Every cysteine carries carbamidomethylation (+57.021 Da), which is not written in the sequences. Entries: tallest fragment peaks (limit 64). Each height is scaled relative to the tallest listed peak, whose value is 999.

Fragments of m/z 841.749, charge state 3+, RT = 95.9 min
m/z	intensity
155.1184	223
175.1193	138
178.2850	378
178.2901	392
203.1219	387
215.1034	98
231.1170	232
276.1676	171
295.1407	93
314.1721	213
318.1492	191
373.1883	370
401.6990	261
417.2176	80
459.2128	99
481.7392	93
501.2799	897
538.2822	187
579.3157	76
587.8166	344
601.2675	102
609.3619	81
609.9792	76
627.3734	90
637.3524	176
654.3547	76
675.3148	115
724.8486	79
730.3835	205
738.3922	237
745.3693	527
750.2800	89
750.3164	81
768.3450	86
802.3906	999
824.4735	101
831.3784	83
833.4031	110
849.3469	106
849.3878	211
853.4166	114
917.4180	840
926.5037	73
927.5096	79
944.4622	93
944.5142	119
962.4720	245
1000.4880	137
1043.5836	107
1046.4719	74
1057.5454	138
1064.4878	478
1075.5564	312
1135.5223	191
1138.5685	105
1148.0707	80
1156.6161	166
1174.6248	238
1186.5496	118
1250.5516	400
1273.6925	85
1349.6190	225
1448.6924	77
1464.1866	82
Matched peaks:
* 175.1193 = y1 +R
* 276.1676 = y2 +T
* 501.2799 = y4 +PQ
* 745.3693 = y6 +PM(ox)
* 373.1883 = y6 2+
* 802.3906 = y7 +G
* 401.6990 = y7 2+
* 917.4180 = y8 +D
* 459.2128 = y8 2+
* 1064.4878 = y9 +F
* 1135.5223 = y10 +A
* 1250.5516 = y11 +D
* 1349.6190 = y12 +V
* 675.3148 = y12 2+
* 1448.6924 = y13 +V
* 724.8486 = y13 2+
* 231.1170 = b2 +VM
* 318.1492 = b3 +S
* 750.3164 = b7
* 849.3878 = b8 +V
* 962.4720 = b9 +L
* 1075.5564 = b10 +L
* 1174.6248 = b11 +V
* 1273.6925 = b12 +V
* 738.3922 = y7-CH4SO
* 853.4166 = y8-CH4SO
* 1000.4880 = y9-CH4SO
* 1046.4719 = y9-H2O
* 1186.5496 = y11-CH4SO
* 831.3784 = b8-H2O
* 944.4622 = b9-H2O
* 1057.5454 = b10-H2O
* 1156.6161 = b11-H2O
* 203.1219 = a2
* 215.1034 = int VD
* 314.1721 = int VVD
Putative peptide: VMSMVDSVLLVVDAFDGPM(ox)PQTR [secure]
Calculated monoisotopic mass: 2522.2219 Da
Backbone bonds with an ion: 16 of 22
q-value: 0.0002
Source protein: Large ribosomal subunit assembly factor BipA (bipA, P0A3B3)
Position in protein: 88-110
Taxon: Escherichia coli
Order not shown by the fragments: V1-M2, M4-S7, P18-M19, P20-Q21

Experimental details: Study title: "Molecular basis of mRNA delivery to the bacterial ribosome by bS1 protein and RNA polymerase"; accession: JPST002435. The sample was obtained from Escherichia coli. The sample: fraction: peptide SEC fraction 6. Proteins were cut into peptides with trypsin. Tandem mass spectra were obtained on Orbitrap Fusion Lumos by means of HCD fragmentation.